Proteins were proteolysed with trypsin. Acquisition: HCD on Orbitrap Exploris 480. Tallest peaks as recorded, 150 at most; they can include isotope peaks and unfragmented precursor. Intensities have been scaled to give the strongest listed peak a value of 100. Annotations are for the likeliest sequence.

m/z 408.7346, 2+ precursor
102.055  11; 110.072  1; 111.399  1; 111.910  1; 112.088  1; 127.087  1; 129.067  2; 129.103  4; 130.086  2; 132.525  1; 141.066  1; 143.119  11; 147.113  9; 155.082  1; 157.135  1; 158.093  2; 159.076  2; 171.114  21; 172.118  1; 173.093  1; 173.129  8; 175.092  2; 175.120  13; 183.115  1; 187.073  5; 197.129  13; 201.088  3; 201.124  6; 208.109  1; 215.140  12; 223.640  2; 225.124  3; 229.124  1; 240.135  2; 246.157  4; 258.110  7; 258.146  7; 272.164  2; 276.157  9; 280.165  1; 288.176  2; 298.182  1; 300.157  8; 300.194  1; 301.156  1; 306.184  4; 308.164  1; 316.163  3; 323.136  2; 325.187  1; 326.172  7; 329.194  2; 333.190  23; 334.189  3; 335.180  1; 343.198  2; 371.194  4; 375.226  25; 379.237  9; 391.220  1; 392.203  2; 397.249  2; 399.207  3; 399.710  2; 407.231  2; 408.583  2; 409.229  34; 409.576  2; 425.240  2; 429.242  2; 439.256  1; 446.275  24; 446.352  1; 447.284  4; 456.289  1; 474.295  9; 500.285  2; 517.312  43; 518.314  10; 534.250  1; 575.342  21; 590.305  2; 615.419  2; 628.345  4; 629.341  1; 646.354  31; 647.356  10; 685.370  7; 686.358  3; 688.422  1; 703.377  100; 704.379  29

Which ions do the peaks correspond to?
[(175.120, "y1 +R"), (246.157, "y2 +A"), (333.190, "y3 +S"), (446.275, "y4 +L"), (223.640, "y4^2"), (517.312, "y5 +A"), (646.354, "y6 +E"), (703.377, "y7 +G"), (171.114, "b2 +LG"), (300.157, "b3 +E"), (371.194, "b4 +A"), (158.093, "y1-NH3"), (316.163, "y3-NH3"), (500.285, "y5-NH3"), (628.345, "y6-H2O"), (685.370, "y7-H2O"), (143.119, "a2"), (272.164, "a3"), (343.198, "a4"), (141.066, "int SA-H2O"), (159.076, "int SA"), (173.093, "int EA-CO"), (173.129, "int LS-CO"), (183.115, "int LS-H2O"), (187.073, "int GE"), (201.088, "int EA"), (201.124, "int LS"), (258.110, "int GEA"), (102.055, "immonium E"), (112.088, "immonium R-NH3"), (172.118, "b2 iso1"), (518.314, "y5 iso1"), (647.356, "y6 iso1"), (704.379, "y7 iso1")]

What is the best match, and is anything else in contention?
#1 LGEALSAR, 99%

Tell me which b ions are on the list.
b2, b3 and b4.